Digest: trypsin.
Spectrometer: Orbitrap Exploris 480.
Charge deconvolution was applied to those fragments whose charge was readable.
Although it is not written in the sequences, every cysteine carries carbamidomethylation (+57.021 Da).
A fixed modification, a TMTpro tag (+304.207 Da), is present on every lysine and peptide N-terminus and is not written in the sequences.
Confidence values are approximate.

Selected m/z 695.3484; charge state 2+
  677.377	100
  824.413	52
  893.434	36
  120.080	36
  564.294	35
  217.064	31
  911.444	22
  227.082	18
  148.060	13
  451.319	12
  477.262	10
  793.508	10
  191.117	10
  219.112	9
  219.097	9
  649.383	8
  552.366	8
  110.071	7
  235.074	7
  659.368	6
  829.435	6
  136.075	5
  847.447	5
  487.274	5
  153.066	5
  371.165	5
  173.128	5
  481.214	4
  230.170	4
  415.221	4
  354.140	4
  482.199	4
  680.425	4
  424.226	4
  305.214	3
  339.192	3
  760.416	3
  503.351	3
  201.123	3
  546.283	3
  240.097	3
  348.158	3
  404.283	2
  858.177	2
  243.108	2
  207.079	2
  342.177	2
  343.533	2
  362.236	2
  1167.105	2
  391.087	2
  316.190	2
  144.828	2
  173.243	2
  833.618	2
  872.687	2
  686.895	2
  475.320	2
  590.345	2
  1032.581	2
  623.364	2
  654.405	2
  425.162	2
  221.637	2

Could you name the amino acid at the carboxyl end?
The residue is glutamate (E).

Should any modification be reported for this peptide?
Yes. Modification(s): oxidation on M5.

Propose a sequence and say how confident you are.
GDSIM[Oxidation]SLFAE
Probability correct: 99%

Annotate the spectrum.
120.080  immonium F
148.060  y1
173.128  int(SI-28)
191.117  int(FA-28)
201.123  int(SI)
207.079  int(M[Oxidation]S-28)
217.064  int(M[Oxidation]S-18)
219.097  y2
219.112  int(FA)
235.074  int(M[Oxidation]S)
305.214  tag ion
348.158  y3-18
362.236  b1
477.262  b2
546.283  b3-18
564.294  b3
649.383  a4
659.368  b4-18
677.377  b4
760.416  b5-64
824.413  b5
847.447  b6-64
893.434  b6-18
911.444  b6

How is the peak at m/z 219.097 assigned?
m/z 219.097 = y2; the last 2 residues (AE), charge 1+.

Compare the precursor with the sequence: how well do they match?
We calculate m/z 695.3482, so the error is +0.3 ppm.

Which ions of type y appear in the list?
y1 and y2.